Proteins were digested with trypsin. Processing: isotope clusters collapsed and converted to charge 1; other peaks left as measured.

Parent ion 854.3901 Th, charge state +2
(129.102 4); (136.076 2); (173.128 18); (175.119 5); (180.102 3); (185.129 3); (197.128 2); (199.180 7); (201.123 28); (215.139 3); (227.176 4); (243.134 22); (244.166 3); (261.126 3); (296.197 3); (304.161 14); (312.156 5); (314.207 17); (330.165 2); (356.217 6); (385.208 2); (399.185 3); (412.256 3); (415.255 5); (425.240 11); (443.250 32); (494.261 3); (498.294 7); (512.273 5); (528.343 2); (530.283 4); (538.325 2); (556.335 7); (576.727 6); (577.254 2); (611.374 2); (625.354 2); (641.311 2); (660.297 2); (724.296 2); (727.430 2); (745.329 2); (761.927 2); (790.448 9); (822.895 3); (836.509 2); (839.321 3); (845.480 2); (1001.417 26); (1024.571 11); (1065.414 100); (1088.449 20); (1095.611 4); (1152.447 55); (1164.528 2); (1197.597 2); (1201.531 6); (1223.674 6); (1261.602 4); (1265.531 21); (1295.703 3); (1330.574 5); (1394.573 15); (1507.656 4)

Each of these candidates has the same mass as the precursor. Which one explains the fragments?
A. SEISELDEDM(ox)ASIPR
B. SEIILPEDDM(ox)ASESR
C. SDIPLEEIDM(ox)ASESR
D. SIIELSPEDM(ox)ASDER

Option D, SIIELSPEDM(ox)ASDER.

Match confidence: secure, 99%
Explained peaks: 173.128: a2, 175.119: y1, 199.180: internal II-CO, 201.123: b2, 215.139: internal IE-CO, 227.176: internal II, 243.134: internal IE, 296.197: b3-H2O, 304.161: y2, 312.156: internal ELS-H2O, 314.207: b3, 330.165: internal ELS, 356.217: internal IIE, 415.255: a4, 425.240: b4-H2O, 443.250: b4, 528.343: a5, 538.325: b5-H2O, 556.335: b5, 576.727: y10^2+, 577.254: y5, 625.354: b6-H2O, 660.297: y6-CH4SO, 724.296: y6, 745.329: y13-H2O^2+, 839.321: y7, 1001.417: y9-CH4SO, 1065.414: y9, 1088.449: y10-CH4SO, 1152.447: y10, 1201.531: y11-CH4SO, 1265.531: y11, 1330.574: y12-CH4SO, 1394.573: y12, 1507.656: y13